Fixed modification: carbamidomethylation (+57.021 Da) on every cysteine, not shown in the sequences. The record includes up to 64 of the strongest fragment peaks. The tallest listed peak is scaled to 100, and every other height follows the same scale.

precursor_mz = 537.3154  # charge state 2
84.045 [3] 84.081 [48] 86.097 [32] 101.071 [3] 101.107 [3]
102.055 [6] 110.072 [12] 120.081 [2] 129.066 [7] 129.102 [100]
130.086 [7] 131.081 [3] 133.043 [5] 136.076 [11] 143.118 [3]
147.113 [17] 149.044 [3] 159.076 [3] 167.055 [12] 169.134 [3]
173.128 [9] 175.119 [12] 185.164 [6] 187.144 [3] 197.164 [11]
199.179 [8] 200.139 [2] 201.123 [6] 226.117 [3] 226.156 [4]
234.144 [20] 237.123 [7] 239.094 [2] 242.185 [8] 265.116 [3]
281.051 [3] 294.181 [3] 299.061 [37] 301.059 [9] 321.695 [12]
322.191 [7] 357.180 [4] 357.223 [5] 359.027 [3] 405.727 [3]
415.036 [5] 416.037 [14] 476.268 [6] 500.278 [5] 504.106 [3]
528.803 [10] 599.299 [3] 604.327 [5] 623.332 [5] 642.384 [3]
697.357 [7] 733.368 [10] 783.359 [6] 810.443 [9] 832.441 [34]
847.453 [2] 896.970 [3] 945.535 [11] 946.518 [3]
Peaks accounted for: 84.045 imm(E-18) | 84.081 imm(K-17) | 86.097 imm(L/I) | 101.071 imm(Q) | 101.107 a1 | 102.055 imm(E) | 129.102 y1-18 | 130.086 y1-17 | 147.113 y1 | 234.144 y2 | 242.185 b2 | 476.268 y4 | 528.803 parent-17^2 | 604.327 y5 | 733.368 y6 | 832.441 y7 | 945.535 y8
Putative IDs:
1. KIVEQLESK	0.99
Modifications: none | Precursor error: +3.2 ppm | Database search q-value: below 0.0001 | Neutral mass: 1072.616 Da | Order not shown by the fragments: L6-E7

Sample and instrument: Sampled organism(s): Nasonia vitripennis. Digestion of the proteins employed trypsin. Mass spectrometer: Q Exactive HF.